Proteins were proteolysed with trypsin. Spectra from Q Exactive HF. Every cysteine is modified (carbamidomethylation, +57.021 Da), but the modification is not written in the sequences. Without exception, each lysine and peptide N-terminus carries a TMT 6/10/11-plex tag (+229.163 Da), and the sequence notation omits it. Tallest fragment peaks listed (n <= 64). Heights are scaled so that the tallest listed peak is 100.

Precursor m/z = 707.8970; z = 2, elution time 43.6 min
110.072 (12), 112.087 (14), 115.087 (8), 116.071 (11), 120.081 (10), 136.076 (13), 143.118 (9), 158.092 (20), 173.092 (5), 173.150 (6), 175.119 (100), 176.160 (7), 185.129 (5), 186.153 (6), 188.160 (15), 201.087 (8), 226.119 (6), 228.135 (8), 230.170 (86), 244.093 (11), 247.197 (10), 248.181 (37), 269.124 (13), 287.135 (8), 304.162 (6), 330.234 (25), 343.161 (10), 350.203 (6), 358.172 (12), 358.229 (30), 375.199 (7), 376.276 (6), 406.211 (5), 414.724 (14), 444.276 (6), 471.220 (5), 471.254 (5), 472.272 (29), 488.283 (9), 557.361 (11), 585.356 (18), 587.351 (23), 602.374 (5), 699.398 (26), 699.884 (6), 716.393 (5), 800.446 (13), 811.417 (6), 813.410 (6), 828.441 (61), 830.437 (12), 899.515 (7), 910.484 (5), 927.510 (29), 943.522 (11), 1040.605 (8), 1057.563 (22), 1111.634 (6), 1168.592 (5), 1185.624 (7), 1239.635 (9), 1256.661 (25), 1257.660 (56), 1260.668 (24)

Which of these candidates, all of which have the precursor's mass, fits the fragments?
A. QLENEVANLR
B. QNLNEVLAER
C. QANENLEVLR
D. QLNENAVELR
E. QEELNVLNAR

(B)
Matched ions (b and y): 3 for A, 16 for B, 3 for C, 7 for D and 3 for E.

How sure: confident
Fragment assignments: 112.087 is imm(R-NH3), 158.092 is y1-NH3, 173.092 is internal AE-CO, 175.119 is y1, 185.129 is internal LA, 201.087 is internal AE, 228.135 is internal NL, 230.170 is intact tag, 244.093 is internal NE, 287.135 is y2-NH3, 304.162 is y2, 330.234 is a1, 343.161 is internal NEV, 358.172 is y3-NH3, 358.229 is b1, 375.199 is y3, 444.276 is a2, 471.220 is internal NLNE, 471.254 is y4-NH3, 472.272 is b2, 488.283 is y4, 557.361 is a3, 585.356 is b3, 587.351 is y5, 699.398 is b4, 716.393 is y6, 800.446 is a5, 811.417 is b5-NH3, 813.410 is y7-NH3, 828.441 is b5, 830.437 is y7, 899.515 is a6, 910.484 is b6-NH3, 927.510 is b6, 943.522 is y8, 1057.563 is y9, 1111.634 is b8